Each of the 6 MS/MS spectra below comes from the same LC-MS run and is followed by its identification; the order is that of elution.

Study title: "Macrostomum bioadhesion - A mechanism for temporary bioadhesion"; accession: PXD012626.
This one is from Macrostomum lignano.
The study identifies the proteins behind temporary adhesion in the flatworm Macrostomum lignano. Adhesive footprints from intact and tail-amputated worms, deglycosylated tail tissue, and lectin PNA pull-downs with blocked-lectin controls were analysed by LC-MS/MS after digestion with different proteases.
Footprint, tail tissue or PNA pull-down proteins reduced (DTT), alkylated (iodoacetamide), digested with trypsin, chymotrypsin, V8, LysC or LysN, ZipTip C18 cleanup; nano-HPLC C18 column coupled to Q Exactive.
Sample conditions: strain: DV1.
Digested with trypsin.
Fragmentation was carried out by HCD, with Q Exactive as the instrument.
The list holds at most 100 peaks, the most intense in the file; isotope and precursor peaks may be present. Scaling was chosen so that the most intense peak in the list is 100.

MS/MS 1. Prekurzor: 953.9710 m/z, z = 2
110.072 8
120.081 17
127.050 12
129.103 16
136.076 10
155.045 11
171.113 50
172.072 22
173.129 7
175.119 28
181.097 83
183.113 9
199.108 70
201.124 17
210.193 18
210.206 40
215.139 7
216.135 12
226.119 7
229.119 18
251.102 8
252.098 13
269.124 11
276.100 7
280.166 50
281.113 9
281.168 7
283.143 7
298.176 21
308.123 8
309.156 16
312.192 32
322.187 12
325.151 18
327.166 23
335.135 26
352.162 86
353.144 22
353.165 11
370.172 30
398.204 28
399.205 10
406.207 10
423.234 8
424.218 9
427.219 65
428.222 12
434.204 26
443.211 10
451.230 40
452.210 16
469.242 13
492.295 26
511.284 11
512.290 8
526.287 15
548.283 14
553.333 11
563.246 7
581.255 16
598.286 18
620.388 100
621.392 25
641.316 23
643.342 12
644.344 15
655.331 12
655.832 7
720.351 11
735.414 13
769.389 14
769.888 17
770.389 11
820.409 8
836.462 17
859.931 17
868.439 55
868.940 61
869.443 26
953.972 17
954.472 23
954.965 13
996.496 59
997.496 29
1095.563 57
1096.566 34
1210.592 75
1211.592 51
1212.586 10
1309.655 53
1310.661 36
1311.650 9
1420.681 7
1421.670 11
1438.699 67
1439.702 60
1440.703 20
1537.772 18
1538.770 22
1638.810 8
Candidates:
  GNPTVEVDVC[Carbamidomethyl]TDKGLFR 0.99
Elemental formula: C81H131N23O28S; Calculated monoisotopic mass: 1905.9255 Da; Precursor error: +1.0 ppm; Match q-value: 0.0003; Observed mass: 1905.927 Da
Peaks accounted for: 620.388: y5 | 352.162: b4-H2O | 181.097: int. PT-H2O | 1210.592: y10 | 199.108: int. PT | 1438.699: y12 | 427.219: int. PTVE | 868.940: y15^2+i | 1439.702: y12+i | 996.496: y8 | 1095.563: y9 | 868.439: y15^2 | 1309.655: y11 | 1211.592: y10+i | 171.113: int. GL | 280.166: int. PTV-H2O | 451.230: b5-H2O | 1310.661: y11+i | 1096.566: y9+i | 370.172: b4 | 997.496: y8+i | 175.119: y1 | 492.295: y4 | 869.443: y15^2+2i | 621.392: y5+i | 954.472: prec^2+i | 641.316: int. PTVEVD | 353.144: b4-NH3 | 1538.770: y13+i | 172.072: b2 | 298.176: int. PTV | 1440.703: y12+2i | 229.119: int. VE | 1537.772: y13 | 598.286: b6 | 836.462: y7 | 769.888: y13^2+i | 201.124: int. TV | 120.081: imm. F | 953.972: prec^2 | 859.931: y15-NH3^2 | 452.210: b5-NH3 | 581.255: b6-NH3 | 526.287: int. PTVEV | 769.389: y13^2 | 548.283: y9^2 | 252.098: b3-NH3 | 469.242: b5 | 735.414: y6 | 322.187: y2 | 428.222: int. PTVE+i | 655.331: y11^2 | 353.165: b4-H2O+i | 1421.670: y12-NH3 | 269.124: b3 | 155.045: b2-NH3 | 770.389: y13^2+2i | 443.211: int. VEVD | 1212.586: y10+2i | 183.113: int. TV-H2O | 1638.810: y14 | 1420.681: y12-H2O | 173.129: int. TV-CO | 655.832: y11^2+i | 281.168: int. PTV-H2O+i

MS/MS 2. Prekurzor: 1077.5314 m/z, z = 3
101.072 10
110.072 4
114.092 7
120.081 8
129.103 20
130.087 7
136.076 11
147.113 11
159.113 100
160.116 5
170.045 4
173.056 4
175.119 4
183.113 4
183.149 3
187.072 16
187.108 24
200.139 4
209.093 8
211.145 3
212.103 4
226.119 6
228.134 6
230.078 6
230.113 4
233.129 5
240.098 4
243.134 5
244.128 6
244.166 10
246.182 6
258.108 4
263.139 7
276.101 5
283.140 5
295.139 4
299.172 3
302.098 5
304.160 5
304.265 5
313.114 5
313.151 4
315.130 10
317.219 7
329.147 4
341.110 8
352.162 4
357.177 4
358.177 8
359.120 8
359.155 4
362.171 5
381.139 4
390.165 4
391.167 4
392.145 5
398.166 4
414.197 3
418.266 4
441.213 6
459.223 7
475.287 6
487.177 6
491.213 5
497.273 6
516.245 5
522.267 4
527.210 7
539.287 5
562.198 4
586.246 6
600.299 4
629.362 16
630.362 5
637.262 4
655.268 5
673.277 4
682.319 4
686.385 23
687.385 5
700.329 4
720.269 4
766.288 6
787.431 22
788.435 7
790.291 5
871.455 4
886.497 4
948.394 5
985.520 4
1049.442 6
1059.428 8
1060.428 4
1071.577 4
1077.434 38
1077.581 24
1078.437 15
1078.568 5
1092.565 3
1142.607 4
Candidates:
  SVGDGEQVEFDVVQGDKGLEAANVTGPGGTAVK 0.99
Elemental formula: C137H220N38O52; Calculated monoisotopic mass: 3229.5739 Da; Precursor error: -0.5 ppm; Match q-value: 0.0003; Observed mass: 3229.572 Da
Peaks accounted for: 159.113: y3^2 | 187.108: b2 | 686.385: y8 | 787.431: y9 | 129.103: y1-H2O | 187.072: int. GE | 629.362: y7 | 147.113: y1 | 315.130: int. GEQ | 101.072: imm. Q | 120.081: imm. F | 359.120: int. GDGE | 130.087: y1-NH3 | 317.219: y3 | 788.435: y9+i | 527.210: b6-H2O | 228.134: int. QV | 230.078: int. GDG | 246.182: y2 | 244.128: b3 | 226.119: b3-H2O | 475.287: y5 | 302.098: int. DGE | 491.213: int. VEFD | 687.385: y8+i | 655.268: b7-H2O | 243.134: int. LE | 392.145: int. EFD | 362.171: int. FDV | 630.362: y7+i | 1071.577: y12 | 1142.607: y13 | 886.497: y10 | 313.151: int. TGPG | 212.103: int. GPG | 230.113: int. GTA | 418.266: y4 | 398.166: b5-H2O | 871.455: y19^2 | 359.155: b4 | 173.056: int. GD | 240.098: int. EQ-H2O | 258.108: int. EQ | 673.277: b7 | 329.147: int. VGDG | 357.177: int. EQV | 200.139: int. QV-CO | 414.197: int. GEQV

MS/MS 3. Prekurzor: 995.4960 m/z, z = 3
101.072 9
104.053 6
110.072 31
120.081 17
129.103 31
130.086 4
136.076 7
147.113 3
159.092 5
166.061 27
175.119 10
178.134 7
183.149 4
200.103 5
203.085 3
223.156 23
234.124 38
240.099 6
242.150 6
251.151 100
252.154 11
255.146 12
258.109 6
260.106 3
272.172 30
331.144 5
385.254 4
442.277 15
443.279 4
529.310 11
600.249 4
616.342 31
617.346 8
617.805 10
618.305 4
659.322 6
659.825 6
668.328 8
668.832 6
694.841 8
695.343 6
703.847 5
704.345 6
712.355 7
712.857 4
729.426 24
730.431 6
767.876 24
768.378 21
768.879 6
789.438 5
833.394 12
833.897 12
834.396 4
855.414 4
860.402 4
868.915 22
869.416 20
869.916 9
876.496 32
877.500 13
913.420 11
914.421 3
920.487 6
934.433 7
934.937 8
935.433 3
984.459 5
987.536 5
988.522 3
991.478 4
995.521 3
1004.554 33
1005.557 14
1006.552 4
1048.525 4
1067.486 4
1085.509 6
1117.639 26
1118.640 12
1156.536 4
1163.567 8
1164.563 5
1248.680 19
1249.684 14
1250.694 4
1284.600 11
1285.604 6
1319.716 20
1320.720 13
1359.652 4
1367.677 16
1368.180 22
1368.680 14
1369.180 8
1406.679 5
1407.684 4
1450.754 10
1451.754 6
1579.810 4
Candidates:
  LHPDRVAMQDATAQMAMLQFISSGLPR 0.90
Elemental formula: C128H210N38O38S3; Calculated monoisotopic mass: 2983.4830 Da; Precursor error: -5.6 ppm; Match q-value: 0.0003; Observed mass: 2983.466 Da
Peaks accounted for: 251.151: b2 | 1004.554: y9 | 876.496: y8 | 616.342: y6 | 110.072: imm. H | 272.172: y2 | 1117.639: y10 | 729.426: y7 | 767.876: b14^2 | 223.156: a2 | 868.915: b16^2 | 1368.180: y25^2+i | 768.378: b14^2+i | 1319.716: y12 | 869.416: b16^2+i | 1248.680: y11 | 120.081: imm. F | 1367.677: y25^2 | 442.277: y4 | 1368.680: y25^2+2i | 1005.557: y9+i | 1249.684: y11+i | 1320.720: y12+i | 877.500: y8+i | 1118.640: y10+i | 255.146: y2-NH3 | 833.394: b15^2 | 833.897: b15^2+i | 252.154: b2+i | 529.310: y5 | 175.119: y1 | 617.805: b11^2 | 1450.754: y13 | 101.072: imm. Q | 869.916: b16^2+2i | 1163.567: b10 | 668.328: b12^2 | 617.346: y6+i | 694.841: b13-H2O^2 | 934.937: b17^2+i | 1369.180: y25^2+3i | 934.433: b17^2 | 668.832: b12^2+i | 768.879: b14^2+2i | 659.825: b12-H2O^2+i | 704.345: b13^2+i | 695.343: b13-H2O^2+i | 242.150: int. LQ | 104.053: imm. M | 659.322: b12-H2O^2 | 1451.754: y13+i | 730.431: y7+i | 920.487: b8 | 331.144: int. AMQ | 1406.679: b13 | 200.103: int. AQ | 789.438: b7 | 1164.563: b10+i | 703.847: b13^2 | 987.536: y9-NH3 | 1250.694: y11+2i | 1407.684: b13+i | 860.402: b16-NH3^2 | 385.254: y3 | 834.396: b15^2+2i | 618.305: b11^2+i | 1006.552: y9+2i | 443.279: y4+i | 260.106: int. MQ | 203.085: int. AM | 935.433: b17^2+2i

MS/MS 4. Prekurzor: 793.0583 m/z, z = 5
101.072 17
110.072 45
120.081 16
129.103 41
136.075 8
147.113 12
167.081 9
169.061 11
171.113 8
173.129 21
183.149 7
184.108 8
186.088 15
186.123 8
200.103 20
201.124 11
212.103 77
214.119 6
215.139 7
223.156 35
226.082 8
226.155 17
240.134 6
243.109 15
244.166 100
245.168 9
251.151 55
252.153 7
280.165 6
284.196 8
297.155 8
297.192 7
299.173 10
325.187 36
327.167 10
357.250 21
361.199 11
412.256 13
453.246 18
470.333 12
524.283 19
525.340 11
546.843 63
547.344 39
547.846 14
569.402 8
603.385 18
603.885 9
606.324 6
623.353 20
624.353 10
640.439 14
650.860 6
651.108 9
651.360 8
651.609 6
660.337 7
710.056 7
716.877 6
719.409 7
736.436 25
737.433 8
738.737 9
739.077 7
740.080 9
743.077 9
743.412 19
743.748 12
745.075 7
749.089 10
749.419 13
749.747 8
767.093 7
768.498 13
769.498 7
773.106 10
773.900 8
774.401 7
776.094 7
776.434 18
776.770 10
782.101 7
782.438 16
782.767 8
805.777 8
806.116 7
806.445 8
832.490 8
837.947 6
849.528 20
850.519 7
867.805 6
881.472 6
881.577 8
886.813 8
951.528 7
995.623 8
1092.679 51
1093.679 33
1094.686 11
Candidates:
  HLQLAIRNDEELNKLLSGVTVAQGGVLPNIQAVLLPK 0.99
Elemental formula: C177H302N50O52; Calculated monoisotopic mass: 3960.2524 Da; Precursor error: +0.7 ppm; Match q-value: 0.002; Observed mass: 3960.255 Da
Peaks accounted for: 244.166: y2 | 212.103: int. PN | 546.843: y10^2 | 251.151: b2 | 1092.679: y10 | 110.072: imm. H | 129.103: y1-H2O | 547.344: y10^2+i | 325.187: int. LPN | 223.156: a2 | 1093.679: y10+i | 357.250: y3 | 173.129: int. LS-CO | 200.103: int. AQ | 623.353: int. PNIQAV | 524.283: int. PNIQA | 603.385: y11^2 | 453.246: int. PNIQ | 101.072: imm. Q | 226.155: y2-H2O | 782.438: b21^3+i | 186.088: int. QG | 243.109: int. QGG | 547.846: y10^2+2i | 640.439: y6 | 768.498: y7 | 412.256: int. IQAV | 749.419: b20^3+i | 147.113: y1 | 470.333: y4 | 361.199: b3-H2O | 201.124: int. LS | 1094.686: y10+2i | 299.173: int. VAQ | 749.089: b20^3 | 624.353: int. PNIQAV+i | 245.168: y2+i | 603.885: y11^2+i | 749.747: b20^3+2i | 773.900: b13^2 | 782.767: b21^3+2i | 881.577: y8 | 569.402: y5 | 805.777: b22^3 | 184.108: int. PN-CO | 806.445: b22^3+2i | 171.113: int. VA | 284.196: int. AVL | 995.623: y9 | 850.519: y17-NH3^2 | 769.498: y7+i | 774.401: b13^2+i | 660.337: b11^2 | 806.116: b22^3+i | 252.153: b2+i | 782.101: b21^3 | 716.877: b12^2 | 214.119: int. GGV | 837.947: b14^2

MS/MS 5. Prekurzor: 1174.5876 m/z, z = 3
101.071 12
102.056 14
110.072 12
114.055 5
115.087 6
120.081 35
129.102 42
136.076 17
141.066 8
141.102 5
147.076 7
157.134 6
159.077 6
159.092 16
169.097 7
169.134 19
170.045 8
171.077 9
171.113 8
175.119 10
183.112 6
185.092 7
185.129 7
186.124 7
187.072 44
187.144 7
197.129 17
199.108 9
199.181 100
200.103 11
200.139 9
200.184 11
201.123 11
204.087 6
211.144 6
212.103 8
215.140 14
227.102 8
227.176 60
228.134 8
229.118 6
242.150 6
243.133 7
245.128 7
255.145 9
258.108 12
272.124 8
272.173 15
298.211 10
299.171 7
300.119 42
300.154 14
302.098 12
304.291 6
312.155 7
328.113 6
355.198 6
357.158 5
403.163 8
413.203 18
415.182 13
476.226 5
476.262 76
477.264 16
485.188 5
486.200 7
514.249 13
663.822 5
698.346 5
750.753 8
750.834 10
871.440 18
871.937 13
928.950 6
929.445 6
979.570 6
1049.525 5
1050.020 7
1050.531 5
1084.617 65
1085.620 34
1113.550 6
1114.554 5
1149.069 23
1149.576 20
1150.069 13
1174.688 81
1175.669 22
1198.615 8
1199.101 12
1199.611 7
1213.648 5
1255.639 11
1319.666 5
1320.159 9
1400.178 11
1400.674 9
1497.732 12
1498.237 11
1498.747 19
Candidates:
  LIADDPVC[Carbamidomethyl]ELVAQQLDRPEC[Carbamidomethyl]DPGILLDGFPR 0.99
Elemental formula: C153H245N41O50S2; Calculated monoisotopic mass: 3520.7330 Da; Precursor error: +2.3 ppm; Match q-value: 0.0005; Observed mass: 3520.741 Da
Peaks accounted for: 199.181: a2 | 476.262: y4 | 1084.617: y10 | 227.176: b2 | 120.081: imm. F | 1085.620: y10+i | 1149.069: y20^2 | 1149.576: y20^2+i | 1498.747: y26^2+2i | 871.440: y15^2 | 477.264: y4+i | 272.173: y2 | 102.056: imm. E | 300.154: int. IAD | 415.182: int. IADD | 1150.069: y20^2+2i | 871.937: y15^2+i | 1497.732: y26^2 | 101.071: imm. Q | 302.098: int. ADD | 200.184: a2+i | 1498.237: y26^2+i | 175.119: y1 | 298.211: b3 | 255.145: y2-NH3 | 1320.159: y23^2+i | 1198.615: y21^2 | 403.163: int. C[Carbamidomethyl]EL | 486.200: int. PVC[Carbamidomethyl]E | 1050.020: y18^2+i | 299.171: int. VAQ | 312.155: int. DPV | 328.113: int. DDP | 1113.550: y19^2 | 929.445: y16^2+i | 928.950: y16^2 | 1049.525: y18^2 | 357.158: int. PVC[Carbamidomethyl] | 1319.666: y23^2

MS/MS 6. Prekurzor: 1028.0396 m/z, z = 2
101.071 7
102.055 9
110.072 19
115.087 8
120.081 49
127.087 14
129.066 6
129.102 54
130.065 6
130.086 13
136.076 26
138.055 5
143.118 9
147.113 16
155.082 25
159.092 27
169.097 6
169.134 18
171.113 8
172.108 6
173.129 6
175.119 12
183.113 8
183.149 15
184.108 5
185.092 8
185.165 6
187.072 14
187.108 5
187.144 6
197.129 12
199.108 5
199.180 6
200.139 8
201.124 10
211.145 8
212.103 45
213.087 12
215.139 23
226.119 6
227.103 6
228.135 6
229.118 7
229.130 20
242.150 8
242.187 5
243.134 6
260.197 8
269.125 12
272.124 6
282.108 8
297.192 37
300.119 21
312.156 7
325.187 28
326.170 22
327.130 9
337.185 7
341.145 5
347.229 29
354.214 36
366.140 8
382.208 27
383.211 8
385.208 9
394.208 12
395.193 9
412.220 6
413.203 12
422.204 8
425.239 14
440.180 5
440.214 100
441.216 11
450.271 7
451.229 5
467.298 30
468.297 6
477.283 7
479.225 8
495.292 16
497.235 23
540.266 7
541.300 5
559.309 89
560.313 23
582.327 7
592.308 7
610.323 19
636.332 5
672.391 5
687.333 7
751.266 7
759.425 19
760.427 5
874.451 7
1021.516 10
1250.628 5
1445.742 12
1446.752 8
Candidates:
  LGPGGLDPVEVFDSLPDSLK 0.99
Elemental formula: C93H147N21O31; Calculated monoisotopic mass: 2054.0572 Da; Precursor error: +3.6 ppm; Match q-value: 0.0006; Observed mass: 2054.065 Da
Peaks accounted for: 440.214: int. PGGLD | 559.309: y5 | 129.102: y1-H2O | 120.081: imm. F | 212.103: int. GPG | 297.192: a4 | 354.214: a5 | 467.298: a6 | 347.229: y3 | 325.187: b4 | 382.208: b5 | 560.313: y5+i | 326.170: int. LDP | 300.119: int. PDS | 759.425: y7 | 610.323: b7 | 147.113: y1 | 495.292: b6 | 425.239: int. LDPV | 130.086: y1-NH3 | 269.125: int. GPGG | 1445.742: y13 | 413.203: int. DSLP | 441.216: int. PGGLD+i | 1021.516: y9 | 102.055: imm. E | 143.118: a2 | 260.197: y2 | 383.211: b5+i | 171.113: b2 | 1446.752: y13+i | 282.108: int. PDS-H2O | 687.333: int. PVEVFD | 477.283: b6-H2O | 592.308: b7-H2O | 312.156: int. DPV | 874.451: y8 | 582.327: a7 | 468.297: a6+i | 228.135: int. GGL | 242.187: y2-H2O | 760.427: y7+i | 672.391: y6 | 541.300: y5-H2O